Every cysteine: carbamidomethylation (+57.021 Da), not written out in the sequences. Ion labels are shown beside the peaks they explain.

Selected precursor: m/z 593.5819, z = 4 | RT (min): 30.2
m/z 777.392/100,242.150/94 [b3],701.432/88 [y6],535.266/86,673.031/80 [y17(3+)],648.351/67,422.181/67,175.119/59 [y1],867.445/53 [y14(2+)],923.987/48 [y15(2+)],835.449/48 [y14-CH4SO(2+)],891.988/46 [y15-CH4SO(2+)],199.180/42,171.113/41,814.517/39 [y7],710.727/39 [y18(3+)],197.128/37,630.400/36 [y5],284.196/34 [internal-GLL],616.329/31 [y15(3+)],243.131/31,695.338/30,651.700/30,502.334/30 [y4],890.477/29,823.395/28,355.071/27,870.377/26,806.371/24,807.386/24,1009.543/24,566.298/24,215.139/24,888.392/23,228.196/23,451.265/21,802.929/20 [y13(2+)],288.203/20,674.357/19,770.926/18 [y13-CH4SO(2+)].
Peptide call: AGLLGLLEEM(+15.99)RDDKLAQLITR - 0.99
Chemical formula: C102H179N29O33S | Monoisotopic mass: 2370.2941 Da | Bonds covered: 10 of 20 | Taxon: Homo sapiens | Residues the ladder does not order: A1-L3, G5-L6, E9-K14, L18-T20

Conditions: The sample was prepared from Homo sapiens. Sample conditions: material: cell-derived xenograft tumor; extract: HA-agarose immunoprecipitate, tryptic digest. Proteins were subjected to digestion with trypsin. The measurements used Q Exactive HF as the mass spectrometer and HCD for fragmentation.